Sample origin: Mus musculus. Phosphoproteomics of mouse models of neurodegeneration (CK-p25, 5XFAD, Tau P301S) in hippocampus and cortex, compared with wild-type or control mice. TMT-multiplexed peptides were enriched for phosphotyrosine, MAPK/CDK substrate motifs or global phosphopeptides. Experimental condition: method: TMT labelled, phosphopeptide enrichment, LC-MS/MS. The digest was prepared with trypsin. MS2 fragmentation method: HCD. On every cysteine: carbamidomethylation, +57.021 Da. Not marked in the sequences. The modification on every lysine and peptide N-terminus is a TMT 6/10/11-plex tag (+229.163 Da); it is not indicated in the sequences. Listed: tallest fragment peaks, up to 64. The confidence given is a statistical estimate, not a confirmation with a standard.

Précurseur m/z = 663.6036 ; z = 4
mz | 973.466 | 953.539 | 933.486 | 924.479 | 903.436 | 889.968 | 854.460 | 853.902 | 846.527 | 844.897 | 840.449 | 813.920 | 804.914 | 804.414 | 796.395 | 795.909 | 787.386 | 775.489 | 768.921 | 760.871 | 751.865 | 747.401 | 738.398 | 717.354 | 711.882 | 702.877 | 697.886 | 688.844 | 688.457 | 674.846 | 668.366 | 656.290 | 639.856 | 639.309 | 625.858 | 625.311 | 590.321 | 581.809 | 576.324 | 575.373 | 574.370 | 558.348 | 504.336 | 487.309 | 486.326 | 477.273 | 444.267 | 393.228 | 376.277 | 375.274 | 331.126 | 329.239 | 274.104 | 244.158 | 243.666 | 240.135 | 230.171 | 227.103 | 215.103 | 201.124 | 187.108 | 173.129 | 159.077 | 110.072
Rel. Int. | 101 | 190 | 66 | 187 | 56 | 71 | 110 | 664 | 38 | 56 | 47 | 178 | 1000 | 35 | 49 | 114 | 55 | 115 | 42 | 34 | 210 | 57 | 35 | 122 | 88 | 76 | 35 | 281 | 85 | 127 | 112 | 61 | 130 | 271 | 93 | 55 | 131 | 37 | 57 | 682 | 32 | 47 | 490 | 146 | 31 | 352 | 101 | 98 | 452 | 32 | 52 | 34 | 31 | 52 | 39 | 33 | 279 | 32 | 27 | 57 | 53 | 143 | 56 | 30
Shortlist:
1) VDNARVS[Phospho]PEVGSADVASIAQK (0.99)
Chemical formula: C104[13C]8H190N29[15N]2O40P | Theoretical neutral mass: 2650.3733 Da | Share of listed intensity explained: 83% | Cleavages seen: 15 of 20 | Observed mass: 2650.385 Da | Order not shown by the fragments: N3-R5, V6-E9
Annotated peaks: 159.077 -> internal SA, 173.129 -> internal SI-CO, 187.108 -> internal DV-CO, 201.124 -> internal SI, 215.103 -> internal DV, 227.103 -> internal PE, 230.171 -> whole tag, 244.158 -> y2-NH3²⁺, 274.104 -> internal SAD, 329.239 -> b1, 331.126 -> internal GSAD, 376.277 -> y1, 393.228 -> b5²⁺, 444.267 -> b2, 477.273 -> b7-H3PO4²⁺, 486.326 -> y2-H2O, 487.309 -> y2-NH3, 504.336 -> y2, 558.348 -> y3-NH3, 575.373 -> y3, 590.321 -> b9-H3PO4²⁺, 639.309 -> b9²⁺, 639.856 -> b10-H3PO4²⁺, 668.366 -> b11-H3PO4²⁺, 688.457 -> y4, 688.844 -> b10²⁺, 711.882 -> b12-H3PO4²⁺, 717.354 -> b11²⁺, 747.401 -> b13-H3PO4²⁺, 751.865 -> b12-H2O²⁺, 760.871 -> b12²⁺, 775.489 -> y5, 787.386 -> b13-H2O²⁺, 796.395 -> b13²⁺, 804.914 -> b14-H3PO4²⁺, 844.897 -> b14-H2O²⁺, 846.527 -> y6, 853.902 -> b14²⁺, 889.968 -> b16-H3PO4²⁺, 903.436 -> b15²⁺, 933.486 -> b17-H3PO4²⁺, 953.539 -> b7-H3PO4, 973.466 -> b17-H2O²⁺